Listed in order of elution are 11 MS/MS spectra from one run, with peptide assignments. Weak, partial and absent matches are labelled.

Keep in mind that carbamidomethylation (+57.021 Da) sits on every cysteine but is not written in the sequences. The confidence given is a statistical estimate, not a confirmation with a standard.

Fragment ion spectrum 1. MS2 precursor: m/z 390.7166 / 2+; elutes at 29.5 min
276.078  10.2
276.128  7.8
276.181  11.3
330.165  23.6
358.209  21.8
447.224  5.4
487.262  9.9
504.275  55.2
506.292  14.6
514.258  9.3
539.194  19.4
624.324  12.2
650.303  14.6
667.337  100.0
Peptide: LYQAASK [high]
Modifications: none; Matched intensity: 61%; Source protein: Leucine dehydrogenase (SAMN05444388_10660, A0A1M5PV76); Taxon: Flavobacterium johnsoniae; Stretches of unproven order: Q3-K7
Fragment ions:
* 358.209 = y4-H2O
* 504.275 = y5
* 650.303 = y6-NH3
* 667.337 = y6

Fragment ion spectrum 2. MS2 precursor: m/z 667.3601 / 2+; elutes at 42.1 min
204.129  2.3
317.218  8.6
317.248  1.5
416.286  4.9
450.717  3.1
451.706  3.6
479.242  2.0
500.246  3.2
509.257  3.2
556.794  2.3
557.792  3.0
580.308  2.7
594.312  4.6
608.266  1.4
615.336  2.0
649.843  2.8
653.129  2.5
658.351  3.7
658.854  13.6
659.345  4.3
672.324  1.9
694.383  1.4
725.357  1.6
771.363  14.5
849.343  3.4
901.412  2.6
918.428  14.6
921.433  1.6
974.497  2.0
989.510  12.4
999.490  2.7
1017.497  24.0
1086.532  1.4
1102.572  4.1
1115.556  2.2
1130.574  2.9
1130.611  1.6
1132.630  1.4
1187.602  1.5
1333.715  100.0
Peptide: QIRDEEFVLGK [very high]
Modifications: none; Matched intensity: 81%; Stretches of unproven order: Q1-E6
Fragment ions:
* 317.218 = y3
* 416.286 = y4
* 450.717 = b7-H2O 2+
* 500.246 = b8-H2O 2+
* 509.257 = b8 2+
* 556.794 = b9-H2O 2+
* 594.312 = b10 2+
* 658.351 = p-H2O 2+
* 658.854 = p-NH3 2+
* 771.363 = b6
* 901.412 = b7-NH3
* 918.428 = b7
* 989.510 = a8
* 999.490 = b8-H2O
* 1017.497 = b8
* 1130.574 = b9
* 1187.602 = b10
* 1333.715 = p

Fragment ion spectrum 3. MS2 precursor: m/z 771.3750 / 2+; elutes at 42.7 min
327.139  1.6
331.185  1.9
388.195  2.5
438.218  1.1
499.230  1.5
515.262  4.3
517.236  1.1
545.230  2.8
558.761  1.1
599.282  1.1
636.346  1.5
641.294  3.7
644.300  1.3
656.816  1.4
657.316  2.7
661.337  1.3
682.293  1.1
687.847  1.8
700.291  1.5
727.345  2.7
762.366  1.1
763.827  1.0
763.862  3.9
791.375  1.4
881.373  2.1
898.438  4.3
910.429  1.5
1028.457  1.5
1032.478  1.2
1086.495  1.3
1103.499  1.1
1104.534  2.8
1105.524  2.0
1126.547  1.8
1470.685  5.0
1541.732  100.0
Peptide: ATGWVEKEAMEYK [high]
Modifications: none; Matched intensity: 75%; Source protein: Cell division ATP-binding protein FtsE (SAMN05444388_10616, A0A1M5PRW6); Taxon: Flavobacterium johnsoniae; Stretches of unproven order: T2-G3, K7-E8, A9-M10, E11-K13
Fragment ions:
* 515.262 = b5
* 641.294 = y5
* 644.300 = b6
* 656.816 = y10 2+
* 727.345 = y12-NH3 2+
* 762.366 = p-H2O 2+
* 898.438 = y7
* 1086.495 = b10-NH3
* 1103.499 = b10
* 1126.547 = y9
* 1470.685 = y12
* 1541.732 = p

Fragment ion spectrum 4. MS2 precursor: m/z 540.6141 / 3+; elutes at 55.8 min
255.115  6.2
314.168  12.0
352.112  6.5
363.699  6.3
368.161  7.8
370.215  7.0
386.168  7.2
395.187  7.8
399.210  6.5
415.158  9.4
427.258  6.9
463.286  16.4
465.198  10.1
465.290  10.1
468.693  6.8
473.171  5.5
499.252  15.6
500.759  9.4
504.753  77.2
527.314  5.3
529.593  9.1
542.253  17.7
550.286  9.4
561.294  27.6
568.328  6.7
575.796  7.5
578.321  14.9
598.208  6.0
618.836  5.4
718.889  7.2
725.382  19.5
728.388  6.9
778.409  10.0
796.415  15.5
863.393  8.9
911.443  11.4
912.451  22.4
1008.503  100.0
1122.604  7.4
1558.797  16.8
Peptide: NAEAIIPDAFDSTKK [very high]
Modifications: none; Matched intensity: 60%; Source protein: Catalase-peroxidase (katG, A5FD11); Taxon: Flavobacterium johnsoniae; Stretches of unproven order: N1-A4, S12-K15
Fragment ions:
* 314.168 = EAI internal
* 368.161 = b4-H2O
* 386.168 = b4
* 427.258 = EAII internal
* 463.286 = y4
* 499.252 = b5
* 504.753 = y9 2+
* 561.294 = y10 2+
* 578.321 = y5
* 725.382 = y6
* 778.409 = y7-H2O
* 796.415 = y7
* 911.443 = y8
* 1008.503 = y9

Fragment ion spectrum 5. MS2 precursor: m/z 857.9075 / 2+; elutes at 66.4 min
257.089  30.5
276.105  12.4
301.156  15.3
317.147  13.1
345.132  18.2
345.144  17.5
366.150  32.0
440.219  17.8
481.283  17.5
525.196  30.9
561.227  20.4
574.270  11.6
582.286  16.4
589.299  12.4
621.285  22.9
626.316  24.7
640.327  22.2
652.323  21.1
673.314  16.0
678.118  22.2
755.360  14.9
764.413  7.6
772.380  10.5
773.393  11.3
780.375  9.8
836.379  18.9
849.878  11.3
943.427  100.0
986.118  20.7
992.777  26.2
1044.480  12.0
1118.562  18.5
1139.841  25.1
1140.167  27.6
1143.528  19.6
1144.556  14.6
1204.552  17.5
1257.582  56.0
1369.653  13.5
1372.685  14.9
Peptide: DSAAINTVYNTAFGDR [high]
Modifications: none; Matched intensity: 35%; Source protein: UDP-N-acetylglucosamine 4-epimerase (SAMN05444388_103349, A0A1M5L5Z2); Taxon: Flavobacterium johnsoniae; Stretches of unproven order: D1-A4, N10-R16
Fragment ions:
* 317.147 = a4
* 345.144 = b4
* 440.219 = b5-H2O
* 673.314 = b7
* 755.360 = b8-NH3
* 772.380 = b8
* 780.375 = y7
* 943.427 = y8
* 1143.528 = y10
* 1204.552 = b12-NH3
* 1257.582 = y11

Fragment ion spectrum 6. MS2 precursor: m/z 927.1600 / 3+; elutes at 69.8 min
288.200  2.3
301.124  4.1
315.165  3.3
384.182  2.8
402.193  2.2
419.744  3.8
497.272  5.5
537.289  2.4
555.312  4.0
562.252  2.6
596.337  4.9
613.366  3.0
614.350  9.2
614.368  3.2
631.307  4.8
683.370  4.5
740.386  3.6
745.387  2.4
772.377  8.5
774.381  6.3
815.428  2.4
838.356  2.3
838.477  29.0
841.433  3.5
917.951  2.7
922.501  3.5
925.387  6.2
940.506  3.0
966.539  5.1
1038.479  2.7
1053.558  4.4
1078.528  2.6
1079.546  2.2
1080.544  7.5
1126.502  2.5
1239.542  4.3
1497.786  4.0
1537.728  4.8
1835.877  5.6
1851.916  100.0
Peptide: IEQALQGTVSGVNVTTQSGAPGAPLDIR [high]
Modifications: none; Matched intensity: 28%; Source protein: SusC-like TonB-dependent receptor (Fjoh_2431, A5FH56); Taxon: Flavobacterium johnsoniae; Stretches of unproven order: I1-L5, S10-T15, T16-Q17, G19-A20, P21-A23, P24-D26, I27-R28
Fragment ions:
* 288.200 = y2
* 419.744 = y8 2+
* 555.312 = b5
* 596.337 = y5-NH3
* 613.366 = y5
* 683.370 = b6
* 740.386 = b7
* 838.477 = y8
* 841.433 = b8
* 922.501 = b9-H2O
* 940.506 = b9
* 966.539 = y10
* 1053.558 = y11
* 1497.786 = b15
Apparently also in the isolation window: NSLSLVNSISFEDGNEK (2+), giving b3 315.165, b6 614.350, b8 815.428, y7 838.356, y8 925.387, y11 1239.542

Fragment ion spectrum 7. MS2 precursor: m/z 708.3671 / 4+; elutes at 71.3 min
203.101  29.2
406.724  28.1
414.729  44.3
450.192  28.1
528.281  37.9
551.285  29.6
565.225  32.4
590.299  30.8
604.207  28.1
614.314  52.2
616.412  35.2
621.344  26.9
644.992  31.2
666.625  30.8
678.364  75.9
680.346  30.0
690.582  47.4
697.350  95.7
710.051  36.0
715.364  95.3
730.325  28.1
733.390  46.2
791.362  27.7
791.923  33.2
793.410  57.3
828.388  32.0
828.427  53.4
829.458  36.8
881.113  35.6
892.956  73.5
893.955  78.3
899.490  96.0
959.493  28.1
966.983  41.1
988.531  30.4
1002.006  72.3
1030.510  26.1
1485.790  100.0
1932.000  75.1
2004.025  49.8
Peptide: KNIEETIAFSDVQNNPELDKIVGEK [high]
Modifications: none; Matched intensity: 44%; Source protein: Peptide chain release factor 3 (prfC, A0A1M6S857); Taxon: Flavobacterium johnsoniae; Stretches of unproven order: K1-E5, S10-D11, V12-Q13, N15-K25
Fragment ions:
* 414.729 = b7 2+
* 528.281 = y14 3+
* 614.314 = b5
* 621.344 = y11 2+
* 678.364 = y12 2+
* 697.350 = b6-H2O
* 715.364 = b6
* 733.390 = y13-H2O 2+
* 791.923 = y14 2+
* 892.956 = y16 2+
* 899.490 = b8
* 1002.006 = y18 2+
* 1932.000 = y17

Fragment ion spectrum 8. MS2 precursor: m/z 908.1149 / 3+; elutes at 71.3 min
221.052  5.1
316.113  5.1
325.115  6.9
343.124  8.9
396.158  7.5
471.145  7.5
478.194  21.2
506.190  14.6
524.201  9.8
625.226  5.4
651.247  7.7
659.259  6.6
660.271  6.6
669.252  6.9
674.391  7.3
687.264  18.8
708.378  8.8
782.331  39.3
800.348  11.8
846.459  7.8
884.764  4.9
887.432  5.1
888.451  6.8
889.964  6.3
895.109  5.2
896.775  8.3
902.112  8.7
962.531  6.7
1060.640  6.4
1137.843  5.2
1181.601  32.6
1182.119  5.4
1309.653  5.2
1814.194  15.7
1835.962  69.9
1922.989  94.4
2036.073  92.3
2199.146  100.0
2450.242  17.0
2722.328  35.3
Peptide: DGTSYYLSGSYLNNEGTIINSGLKR [high]
Modifications: none; Matched intensity: 77%; Source protein: TonB-linked outer membrane protein, SusC/RagA family (SAMN05444388_102529, A0A1M5JH18); Taxon: Flavobacterium johnsoniae; Stretches of unproven order: D1-S4, Y11-L12, N13-I19, N20-R25
Fragment ions:
* 343.124 = b4-H2O
* 506.190 = b5-H2O
* 524.201 = b5
* 669.252 = b6-H2O
* 674.391 = y6
* 687.264 = b6
* 708.378 = y13 2+
* 782.331 = b7-H2O
* 800.348 = b7
* 846.459 = y15 2+
* 889.964 = y16 2+
* 902.112 = p-H2O 3+
* 1181.601 = y21 2+
* 1835.962 = y17
* 1922.989 = y18
* 2036.073 = y19
* 2199.146 = y20
* 2722.328 = p

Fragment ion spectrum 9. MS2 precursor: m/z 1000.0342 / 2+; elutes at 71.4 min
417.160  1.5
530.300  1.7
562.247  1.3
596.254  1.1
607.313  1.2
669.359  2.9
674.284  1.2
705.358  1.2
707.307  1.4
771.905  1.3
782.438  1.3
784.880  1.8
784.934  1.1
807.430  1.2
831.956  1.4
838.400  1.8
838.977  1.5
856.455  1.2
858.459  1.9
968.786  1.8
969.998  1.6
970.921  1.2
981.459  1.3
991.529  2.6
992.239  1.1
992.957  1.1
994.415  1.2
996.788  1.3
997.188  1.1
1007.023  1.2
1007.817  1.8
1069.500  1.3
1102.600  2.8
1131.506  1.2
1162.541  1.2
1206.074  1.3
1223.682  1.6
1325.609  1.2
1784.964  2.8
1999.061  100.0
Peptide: VDLINNLDPAKFEVQQR [high]
Modifications: none; Matched intensity: 73%; Stretches of unproven order: V1-D2, L3-N6, P9-E13, Q15-R17
Fragment ions:
* 530.300 = y4
* 669.359 = b6
* 782.438 = b7
* 784.934 = b14 2+
* 991.529 = p-NH3 2+
* 1102.600 = y9
* 1784.964 = y15
* 1999.061 = p

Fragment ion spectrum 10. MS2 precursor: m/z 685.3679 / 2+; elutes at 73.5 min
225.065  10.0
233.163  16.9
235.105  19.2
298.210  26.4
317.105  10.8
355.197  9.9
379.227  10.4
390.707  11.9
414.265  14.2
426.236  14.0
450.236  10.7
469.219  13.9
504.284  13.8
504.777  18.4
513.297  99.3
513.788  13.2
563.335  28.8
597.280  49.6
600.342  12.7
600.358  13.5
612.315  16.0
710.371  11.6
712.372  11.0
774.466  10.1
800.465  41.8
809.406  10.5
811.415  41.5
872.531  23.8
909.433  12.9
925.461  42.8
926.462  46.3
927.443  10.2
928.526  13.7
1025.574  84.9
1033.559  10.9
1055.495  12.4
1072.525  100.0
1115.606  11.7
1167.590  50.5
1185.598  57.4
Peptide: AIIFNTLQMYR [very high]
Modifications: none; Matched intensity: 44%; Source protein: L-proline dehydrogenase (SAMN05444388_11539, A0A1M6TKJ6); Taxon: Flavobacterium johnsoniae; Stretches of unproven order: A1-I2, M9-R11
Fragment ions:
* 298.210 = b3
* 469.219 = y3
* 597.280 = y4
* 710.371 = y5
* 811.415 = y6
* 925.461 = y7
* 926.462 = y7 isotope
* 1055.495 = y8-NH3
* 1072.525 = y8
* 1167.590 = y9-H2O
* 1185.598 = y9

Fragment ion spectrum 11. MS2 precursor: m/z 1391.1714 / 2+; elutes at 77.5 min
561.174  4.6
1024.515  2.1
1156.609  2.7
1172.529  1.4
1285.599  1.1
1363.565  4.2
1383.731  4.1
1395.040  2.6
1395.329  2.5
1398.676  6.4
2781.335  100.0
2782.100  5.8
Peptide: MPDSEVAGQASVLIFPDLNTGNNTYK [low]
Fragment ions:
* 1024.515 = y9
* 1172.529 = b12
* 1285.599 = b13
* 1398.676 = b14
* 2781.335 = p

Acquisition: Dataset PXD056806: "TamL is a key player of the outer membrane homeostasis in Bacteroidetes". The specimen is from Flavobacterium johnsoniae. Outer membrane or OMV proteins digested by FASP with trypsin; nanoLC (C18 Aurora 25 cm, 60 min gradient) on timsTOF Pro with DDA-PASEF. Sample conditions: medium: CYE medium. The protease here was trypsin. Spectrometer: timsTOF Pro.